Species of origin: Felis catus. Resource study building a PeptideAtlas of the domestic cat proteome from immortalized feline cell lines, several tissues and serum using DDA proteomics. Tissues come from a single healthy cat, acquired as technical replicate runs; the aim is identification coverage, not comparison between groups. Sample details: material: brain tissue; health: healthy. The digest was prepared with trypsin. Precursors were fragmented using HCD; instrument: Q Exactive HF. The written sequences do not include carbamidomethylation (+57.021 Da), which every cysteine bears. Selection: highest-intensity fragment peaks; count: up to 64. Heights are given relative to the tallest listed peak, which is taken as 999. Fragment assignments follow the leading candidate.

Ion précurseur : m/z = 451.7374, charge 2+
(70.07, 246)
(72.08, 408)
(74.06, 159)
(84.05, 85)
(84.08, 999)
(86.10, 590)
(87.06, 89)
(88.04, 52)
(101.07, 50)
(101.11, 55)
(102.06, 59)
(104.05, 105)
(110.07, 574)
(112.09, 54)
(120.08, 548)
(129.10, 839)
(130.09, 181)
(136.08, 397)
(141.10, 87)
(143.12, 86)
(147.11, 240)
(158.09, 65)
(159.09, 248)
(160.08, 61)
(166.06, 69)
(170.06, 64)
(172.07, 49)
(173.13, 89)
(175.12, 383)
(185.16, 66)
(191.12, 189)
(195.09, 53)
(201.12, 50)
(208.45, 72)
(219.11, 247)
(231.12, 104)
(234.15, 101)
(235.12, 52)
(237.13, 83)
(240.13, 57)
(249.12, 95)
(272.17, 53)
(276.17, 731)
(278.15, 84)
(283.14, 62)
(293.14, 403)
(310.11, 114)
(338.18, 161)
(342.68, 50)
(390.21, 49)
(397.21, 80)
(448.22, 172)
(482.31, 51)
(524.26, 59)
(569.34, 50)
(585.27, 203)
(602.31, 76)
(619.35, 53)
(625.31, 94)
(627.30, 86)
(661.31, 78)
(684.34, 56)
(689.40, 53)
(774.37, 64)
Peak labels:
74.06: immonium T
84.05: immonium E-18
84.08: immonium K-17
101.11: a1
102.06: immonium E
120.08: immonium F
129.10: y1-18
130.09: y1-17
136.08: immonium Y
147.11: y1
234.15: y2
276.17: b2
397.21: y3
627.30: y5
774.37: y6
Possible identities: {"KFTEYSK": "highly likely, 95%"}
Modifications: none; Elemental formula: C42H63N9O13; Monoisotopic mass: 901.4545 Da; Precursor mass error: +6.3 ppm; Matched intensity: 42%; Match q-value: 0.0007; Source protein: NADH dehydrogenase [ubiquinone] 1 alpha subcomplex subunit 10, mitochondrial (NDUFA10, A0ABI7X5N5); Species: Felis catus; Neutral mass: 901.460 Da; Order not fixed by the main ion series: T3-E4